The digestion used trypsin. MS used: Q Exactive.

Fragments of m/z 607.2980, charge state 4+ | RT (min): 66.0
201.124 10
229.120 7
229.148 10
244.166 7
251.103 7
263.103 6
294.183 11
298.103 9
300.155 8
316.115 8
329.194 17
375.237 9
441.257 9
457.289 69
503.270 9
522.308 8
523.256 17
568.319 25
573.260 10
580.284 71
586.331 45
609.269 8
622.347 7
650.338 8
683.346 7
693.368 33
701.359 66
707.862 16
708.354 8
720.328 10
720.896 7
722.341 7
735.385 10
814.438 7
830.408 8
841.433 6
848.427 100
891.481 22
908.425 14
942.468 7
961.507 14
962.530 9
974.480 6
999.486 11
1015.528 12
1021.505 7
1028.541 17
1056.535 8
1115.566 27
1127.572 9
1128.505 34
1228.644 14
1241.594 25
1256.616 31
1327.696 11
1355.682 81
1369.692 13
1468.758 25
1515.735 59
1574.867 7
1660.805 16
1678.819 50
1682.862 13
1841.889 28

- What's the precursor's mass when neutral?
  Multiplying (m/z − 1.00728) by 4 gives a neutral mass of 2425.163 Da.

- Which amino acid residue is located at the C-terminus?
  K, lysine.

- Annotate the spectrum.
  y2 +FK 294.183, y3 +F 441.257, y7 891.481, y8 +H 1028.541, y9 +S 1115.566, y10 +L 1228.644, y12++ +GE 707.862, y13 +T 1515.735, y14 +Y 1678.819, y15 +Y 1841.889, y14-H2O 1660.805, int EAD-H2O 298.103, int VEA 300.155, int EAD 316.115

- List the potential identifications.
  {"GVEADLYYTGELSHHEALFFK": "very high"}
Probably mixed in: VKGYIWGHDLGELLFDEPGRK/4 at m/z 608.07, with y4 457.289, y5 586.331, y6 701.359, y7 848.427, y8 961.507, b9 1056.535, b12 1355.682, b13 1468.758, y15 1682.862